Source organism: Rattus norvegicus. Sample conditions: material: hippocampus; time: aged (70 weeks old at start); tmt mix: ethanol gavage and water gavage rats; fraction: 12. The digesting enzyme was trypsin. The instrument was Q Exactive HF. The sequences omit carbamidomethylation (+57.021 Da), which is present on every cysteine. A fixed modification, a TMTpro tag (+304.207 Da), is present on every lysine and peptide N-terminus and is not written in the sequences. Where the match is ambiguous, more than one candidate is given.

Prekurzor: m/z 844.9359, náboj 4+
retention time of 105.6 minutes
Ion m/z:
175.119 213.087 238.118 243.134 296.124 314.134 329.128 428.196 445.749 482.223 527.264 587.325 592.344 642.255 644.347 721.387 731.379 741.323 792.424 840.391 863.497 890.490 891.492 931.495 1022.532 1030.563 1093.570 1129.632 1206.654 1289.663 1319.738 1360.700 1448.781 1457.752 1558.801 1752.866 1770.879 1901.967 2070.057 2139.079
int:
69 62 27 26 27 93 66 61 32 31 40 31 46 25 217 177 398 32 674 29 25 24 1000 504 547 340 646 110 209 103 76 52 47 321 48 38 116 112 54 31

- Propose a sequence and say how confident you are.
  1) MGVEAVMALLEGTPDTPACVVSLSGNQAVR [99%]

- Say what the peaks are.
  * 175.12 = y1
* 213.09 = internal PD
* 243.13 = internal LE
* 296.12 = internal TPD-H2O
* 314.13 = internal TPD
* 329.13 = internal PAC
* 428.20 = internal PACV
* 482.22 = internal PDTPA
* 527.26 = internal PACVV
* 587.33 = y5
* 592.34 = b3
* 642.26 = internal PDTPAC
* 644.35 = y6
* 721.39 = b4
* 731.38 = y7
* 792.42 = b5
* 863.50 = a6
* 891.49 = b6
* 931.50 = y9
* 1022.53 = b7
* 1030.56 = y10
* 1093.57 = b8
* 1129.63 = y11
* 1206.65 = b9
* 1289.66 = y12
* 1319.74 = b10
* 1360.70 = y13
* 1448.78 = b11
* 1457.75 = y14
* 1558.80 = y15
* 1752.87 = y17-H2O
* 1770.88 = y17
* 1901.97 = b16-H2O
* 2070.06 = b18-H2O

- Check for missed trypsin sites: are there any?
  No site was missed.

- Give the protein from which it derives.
  ATP-dependent 6-phosphofructokinase (Pfkm, A0A0G2KBC7), residues 387 to 416.